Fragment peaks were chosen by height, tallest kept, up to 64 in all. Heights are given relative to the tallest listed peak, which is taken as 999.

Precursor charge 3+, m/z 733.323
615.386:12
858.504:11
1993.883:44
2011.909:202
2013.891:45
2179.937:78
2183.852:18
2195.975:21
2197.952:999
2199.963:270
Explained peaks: 615.386 y5, 858.504 y8, 2011.909 y19, 1993.883 y19-H2O, 2197.952 precursor
Assignment: ADPTDTSQVGSPMSGVLVEVR + an iron(III) ion in place of three protons (+52.911 Da) (site open)
Assignment confidence: uncertain

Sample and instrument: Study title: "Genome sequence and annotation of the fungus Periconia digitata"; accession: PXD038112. Sample source (organism): Periconia digitata. Mycelium ground in liquid nitrogen, sequential Tris/NaCl/urea/guanidine extraction, reduction, alkylation, trypsin digestion, C18 cleanup; nanoUHPLC timsTOF Pro PASEF DDA, Aurora C18 column, 57 min gradient. Experimental condition: strain: Y3 (CNCM I-4278); material: mycelium. Digestion was done with trypsin. The peptides were measured on timsTOF Pro.